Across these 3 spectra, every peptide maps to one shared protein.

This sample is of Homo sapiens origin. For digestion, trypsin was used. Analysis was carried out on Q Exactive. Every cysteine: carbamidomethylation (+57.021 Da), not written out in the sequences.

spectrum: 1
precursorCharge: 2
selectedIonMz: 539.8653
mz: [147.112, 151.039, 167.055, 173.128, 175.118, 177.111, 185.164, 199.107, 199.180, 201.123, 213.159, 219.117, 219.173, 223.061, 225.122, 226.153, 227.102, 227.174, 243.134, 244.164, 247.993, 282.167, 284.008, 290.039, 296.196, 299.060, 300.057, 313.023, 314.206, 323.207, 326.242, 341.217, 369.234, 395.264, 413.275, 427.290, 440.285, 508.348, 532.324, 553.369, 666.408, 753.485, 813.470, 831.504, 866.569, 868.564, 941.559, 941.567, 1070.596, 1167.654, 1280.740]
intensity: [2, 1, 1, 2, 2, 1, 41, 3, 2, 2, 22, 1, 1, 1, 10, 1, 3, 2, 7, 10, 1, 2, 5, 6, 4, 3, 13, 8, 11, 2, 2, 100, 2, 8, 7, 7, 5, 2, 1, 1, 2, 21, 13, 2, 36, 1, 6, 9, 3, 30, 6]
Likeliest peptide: VILSILVPPK (secure, 99%)
Annotation: 147.112 [y(1)], 173.128 [int(LS-CO)], 185.164 [a(2)], 199.180 [int(IL-CO)], 201.123 [int(LS)], 213.159 [b(2)], 226.153 [y(2)-H2O], 227.174 [int(IL)], 244.164 [y(2)], 296.196 [int(ILS-H2O)], 314.206 [int(ILS)], 323.207 [y(3)-H2O], 326.242 [b(3)], 341.217 [y(3)], 395.264 [b(4)-H2O], 413.275 [b(4)], 427.290 [int(ILSI)], 440.285 [y(4)], 508.348 [b(5)-H2O], 553.369 [y(5)], 753.485 [y(7)], 866.569 [y(8)]

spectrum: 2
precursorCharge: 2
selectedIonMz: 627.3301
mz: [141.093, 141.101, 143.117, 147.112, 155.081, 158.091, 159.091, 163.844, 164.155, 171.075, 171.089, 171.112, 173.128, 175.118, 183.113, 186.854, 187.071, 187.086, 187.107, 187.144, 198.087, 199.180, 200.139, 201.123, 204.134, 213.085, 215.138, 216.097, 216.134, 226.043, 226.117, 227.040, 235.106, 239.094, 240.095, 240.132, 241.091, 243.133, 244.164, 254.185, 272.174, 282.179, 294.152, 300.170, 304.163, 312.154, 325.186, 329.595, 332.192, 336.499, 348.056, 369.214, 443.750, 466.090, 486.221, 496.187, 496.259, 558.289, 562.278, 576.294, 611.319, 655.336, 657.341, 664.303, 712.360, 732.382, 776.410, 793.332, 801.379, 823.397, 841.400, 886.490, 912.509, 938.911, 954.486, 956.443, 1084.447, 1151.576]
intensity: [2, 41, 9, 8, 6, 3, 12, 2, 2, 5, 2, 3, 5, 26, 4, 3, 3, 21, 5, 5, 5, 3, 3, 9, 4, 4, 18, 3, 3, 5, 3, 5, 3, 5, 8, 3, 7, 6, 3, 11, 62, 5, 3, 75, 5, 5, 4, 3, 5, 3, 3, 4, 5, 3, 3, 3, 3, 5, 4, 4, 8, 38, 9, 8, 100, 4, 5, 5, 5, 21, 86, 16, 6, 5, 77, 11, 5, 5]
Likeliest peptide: LWIEGPPEGQK (secure, 98%)
Annotation: 147.112 [y(1)], 155.081 [int(GP)], 159.091 [immonium W], 187.071 [int(EG)], 215.138 [int(IE-CO)], 243.133 [int(IE)], 272.174 [a(2)], 300.170 [b(2)], 332.192 [y(3)], 558.289 [y(5)], 562.278 [y(10)-NH3++], 655.336 [y(6)], 712.360 [y(7)], 823.397 [y(8)-H2O], 841.400 [y(8)], 954.486 [y(9)]

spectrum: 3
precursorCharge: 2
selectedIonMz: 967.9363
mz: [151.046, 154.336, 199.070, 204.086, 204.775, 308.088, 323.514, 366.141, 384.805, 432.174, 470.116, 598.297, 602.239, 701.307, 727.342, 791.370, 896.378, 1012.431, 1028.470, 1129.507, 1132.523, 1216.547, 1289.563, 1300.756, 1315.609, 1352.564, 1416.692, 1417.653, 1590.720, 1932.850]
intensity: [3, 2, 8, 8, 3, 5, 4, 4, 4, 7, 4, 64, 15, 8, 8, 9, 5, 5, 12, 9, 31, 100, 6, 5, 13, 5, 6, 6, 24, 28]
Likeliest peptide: DTQSSTVSTTEAEPYYR (secure, 99%)
Annotation: 199.070 [b(2)-H2O], 432.174 [b(4)], 598.297 [y(4)], 602.239 [b(6)-H2O], 701.307 [b(7)-H2O], 727.342 [y(5)], 1028.470 [y(8)], 1129.507 [y(9)], 1216.547 [y(10)], 1315.609 [y(11)], 1416.692 [y(12)], 1590.720 [y(14)]

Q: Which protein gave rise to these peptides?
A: Nephrin (NPHS1, O60500).

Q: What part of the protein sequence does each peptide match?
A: VILSILVPPK (127-136), LWIEGPPEGQK (444-454), DTQSSTVSTTEAEPYYR (1124-1140).

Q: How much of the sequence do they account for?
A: They cover 38 of 1241 residues (3%).